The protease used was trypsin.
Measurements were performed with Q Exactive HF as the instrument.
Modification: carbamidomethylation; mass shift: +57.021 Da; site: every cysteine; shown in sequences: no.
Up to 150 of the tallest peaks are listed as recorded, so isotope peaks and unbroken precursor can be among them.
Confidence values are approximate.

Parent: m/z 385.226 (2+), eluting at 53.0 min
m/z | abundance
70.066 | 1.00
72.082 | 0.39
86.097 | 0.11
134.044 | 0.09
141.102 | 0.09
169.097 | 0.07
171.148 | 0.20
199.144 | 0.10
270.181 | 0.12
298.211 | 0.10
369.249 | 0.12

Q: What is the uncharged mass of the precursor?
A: Mass (neutral) 768.437 Da, computed as (m/z − 1.00728) × 2.

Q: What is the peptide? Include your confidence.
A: VVVAVPAD
Confidence in the match: 98%

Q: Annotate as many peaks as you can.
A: 70.066 immonium P | 72.082 immonium V | 134.044 y1 | 141.102 int. PA-CO | 169.097 int. PA | 171.148 a2 | 199.144 b2 | 270.181 int. VVA | 298.211 b3 | 369.249 b4

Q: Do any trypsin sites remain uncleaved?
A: No, none.